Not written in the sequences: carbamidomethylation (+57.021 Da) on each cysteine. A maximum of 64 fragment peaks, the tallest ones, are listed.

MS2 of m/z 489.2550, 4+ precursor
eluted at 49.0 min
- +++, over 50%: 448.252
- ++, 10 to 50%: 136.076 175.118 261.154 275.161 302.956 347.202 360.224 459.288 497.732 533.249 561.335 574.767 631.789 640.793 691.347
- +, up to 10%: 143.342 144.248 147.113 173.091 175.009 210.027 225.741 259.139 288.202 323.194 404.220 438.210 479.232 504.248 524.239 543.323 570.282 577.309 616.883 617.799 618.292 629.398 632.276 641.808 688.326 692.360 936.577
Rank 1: NKQHEVEEATNILTATR, high, 90%
Formula: C81H136N26O30
Precursor error: -0.3 ppm
Cleavages seen: 7 of 16
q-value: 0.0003
Neutral mass: 1952.991 Da
Explained peaks: int. AT at 173.091; y_1+ at 175.118; y_2-NH3+ at 259.139; y_3+ at 347.202; y_4+ at 448.252; b_8++ at 497.732; b_9-H2O++ at 524.239; b_9++ at 533.249; y_5-H2O+ at 543.323; y_5+ at 561.335; b_10-H2O++ at 574.767; b_11-H2O++ at 631.789; b_11-NH3++ at 632.276; b_11++ at 640.793; b_12-H2O++ at 688.326

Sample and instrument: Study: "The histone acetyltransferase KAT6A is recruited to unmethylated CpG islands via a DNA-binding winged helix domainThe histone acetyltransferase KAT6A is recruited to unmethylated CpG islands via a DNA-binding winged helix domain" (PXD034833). Sampled organism(s): Homo sapiens. Protease: trypsin. Run on Q Exactive HF, fragmented with HCD.